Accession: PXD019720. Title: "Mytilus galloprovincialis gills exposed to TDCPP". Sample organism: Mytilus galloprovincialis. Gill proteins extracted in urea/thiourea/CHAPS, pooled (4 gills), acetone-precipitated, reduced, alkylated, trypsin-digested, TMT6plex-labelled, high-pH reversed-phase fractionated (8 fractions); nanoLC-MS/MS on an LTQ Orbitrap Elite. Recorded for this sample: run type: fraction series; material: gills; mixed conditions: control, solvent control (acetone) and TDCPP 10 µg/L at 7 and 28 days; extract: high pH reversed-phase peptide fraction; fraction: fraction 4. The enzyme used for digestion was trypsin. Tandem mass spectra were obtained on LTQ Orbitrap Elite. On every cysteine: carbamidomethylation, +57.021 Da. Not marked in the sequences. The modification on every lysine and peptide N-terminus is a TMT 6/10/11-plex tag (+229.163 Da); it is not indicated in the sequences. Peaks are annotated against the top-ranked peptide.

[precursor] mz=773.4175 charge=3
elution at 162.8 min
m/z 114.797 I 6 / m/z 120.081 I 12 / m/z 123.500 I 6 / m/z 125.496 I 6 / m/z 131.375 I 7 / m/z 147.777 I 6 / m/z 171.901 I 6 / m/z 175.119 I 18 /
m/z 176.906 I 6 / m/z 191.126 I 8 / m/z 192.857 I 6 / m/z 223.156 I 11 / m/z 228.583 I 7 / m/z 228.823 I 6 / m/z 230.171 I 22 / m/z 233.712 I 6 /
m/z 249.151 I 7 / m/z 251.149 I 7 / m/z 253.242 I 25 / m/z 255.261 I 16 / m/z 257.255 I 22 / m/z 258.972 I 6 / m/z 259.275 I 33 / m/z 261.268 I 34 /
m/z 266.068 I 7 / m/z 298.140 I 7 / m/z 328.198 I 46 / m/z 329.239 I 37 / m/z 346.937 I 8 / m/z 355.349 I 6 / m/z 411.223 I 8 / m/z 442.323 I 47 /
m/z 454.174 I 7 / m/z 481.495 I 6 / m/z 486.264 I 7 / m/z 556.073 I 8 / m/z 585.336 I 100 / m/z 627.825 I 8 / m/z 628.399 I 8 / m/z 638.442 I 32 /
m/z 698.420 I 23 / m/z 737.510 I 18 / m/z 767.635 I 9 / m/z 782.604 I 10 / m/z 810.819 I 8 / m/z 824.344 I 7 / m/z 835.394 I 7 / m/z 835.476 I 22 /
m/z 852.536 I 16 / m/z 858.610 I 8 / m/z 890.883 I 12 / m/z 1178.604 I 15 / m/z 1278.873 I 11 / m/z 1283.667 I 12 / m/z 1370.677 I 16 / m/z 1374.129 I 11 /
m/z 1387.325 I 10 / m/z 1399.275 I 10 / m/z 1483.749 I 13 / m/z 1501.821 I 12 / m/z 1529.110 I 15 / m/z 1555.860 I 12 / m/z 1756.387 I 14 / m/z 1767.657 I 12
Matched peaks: y1 = 175.119 | intact tag = 230.171 | internal-PEA = 298.140 | b1 = 329.239 | internal-PVVD = 411.223 | b2 = 442.323 | y5 = 585.336 | b4 = 638.442 | y6 = 698.420 | b5 = 737.510 | y7 = 835.476 | b6 = 852.536 | y10 = 1178.604 | b10 = 1370.677 | b11 = 1483.749
Candidate: VIPVVDQCDDLHIPEALR
Confidence: 0.99
Modified residues: only the fixed ones | Molecular formula: C99[13C]4H169N26[15N]O31S | Monoisotopic mass: 2317.2303 Da | Precursor mass error: +0.2 ppm | Bonds covered: 11 of 17 | From protein: TIR domain-containing protein (MGAL_10B015396, A0A8B6CSD7) | Protein's organism: Mytilus galloprovincialis | Observed mass: 2317.231 Da